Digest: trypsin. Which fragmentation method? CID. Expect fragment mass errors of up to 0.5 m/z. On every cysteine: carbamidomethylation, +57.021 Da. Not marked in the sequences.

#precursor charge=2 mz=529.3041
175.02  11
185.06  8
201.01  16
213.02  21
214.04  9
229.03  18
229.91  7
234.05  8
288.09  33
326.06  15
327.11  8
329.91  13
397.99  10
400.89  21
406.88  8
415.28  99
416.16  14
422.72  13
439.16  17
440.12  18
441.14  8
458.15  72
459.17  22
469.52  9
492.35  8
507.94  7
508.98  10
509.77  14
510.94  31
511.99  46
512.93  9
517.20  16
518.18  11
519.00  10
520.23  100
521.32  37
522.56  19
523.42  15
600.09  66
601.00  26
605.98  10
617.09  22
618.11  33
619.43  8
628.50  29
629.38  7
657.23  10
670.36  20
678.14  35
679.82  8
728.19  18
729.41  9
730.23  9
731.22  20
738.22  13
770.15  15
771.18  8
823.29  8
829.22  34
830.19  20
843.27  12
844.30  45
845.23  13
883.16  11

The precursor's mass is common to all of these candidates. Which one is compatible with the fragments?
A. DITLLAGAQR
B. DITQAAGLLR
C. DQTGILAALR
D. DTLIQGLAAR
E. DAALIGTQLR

Choice B (DITQAAGLLR). Matched b and y ion counts: 7 for A, 13 for B, 5 for C, 5 for D and 7 for E.

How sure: 0.99
Peak annotations: 520.23: precursor-H2O^2, 415.28: y8^2, 458.15: y4 or b4, 600.09: y6 or b6, 829.22: y8, 288.09: y2, 830.19: y8+i, 440.12: b4-H2O or y4-H2O, 229.03: b2, 728.19: y7, 201.01: a2, 770.15: b8, 329.91: b3, 175.02: y1, 883.16: b9, 657.23: b7, 771.18: b8+i